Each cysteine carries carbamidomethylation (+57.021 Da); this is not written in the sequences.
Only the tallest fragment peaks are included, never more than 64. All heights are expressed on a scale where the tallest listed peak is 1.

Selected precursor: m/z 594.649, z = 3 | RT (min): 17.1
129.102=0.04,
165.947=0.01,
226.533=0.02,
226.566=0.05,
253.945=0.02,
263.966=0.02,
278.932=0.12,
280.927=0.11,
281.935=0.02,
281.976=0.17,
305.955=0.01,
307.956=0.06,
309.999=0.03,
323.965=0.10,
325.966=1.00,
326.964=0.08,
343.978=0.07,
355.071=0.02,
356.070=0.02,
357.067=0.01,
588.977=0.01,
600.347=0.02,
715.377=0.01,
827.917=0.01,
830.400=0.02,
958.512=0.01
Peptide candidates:
- KMHQTVVKDDSPQIR, very likely
Modified residues: none; Bonds covered: 4 of 14; Measured neutral mass: 1780.925 Da; Stretches of unproven order: K1-V7, S11-R15
Peak annotations: {"588.977": "precursor-NH3^3+", "600.347": "y5", "715.377": "y6", "830.400": "y7", "958.512": "y8"}

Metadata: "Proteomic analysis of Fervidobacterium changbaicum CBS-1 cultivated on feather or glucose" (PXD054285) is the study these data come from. The sample derives from Fervidobacterium changbaicum. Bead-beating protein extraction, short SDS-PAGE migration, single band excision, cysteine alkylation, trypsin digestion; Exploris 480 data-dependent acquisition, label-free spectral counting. Recorded for this sample: strain: CBS-1; genome: CP026721. The proteins underwent trypsin digestion. Instrument of acquisition: Orbitrap Exploris 480.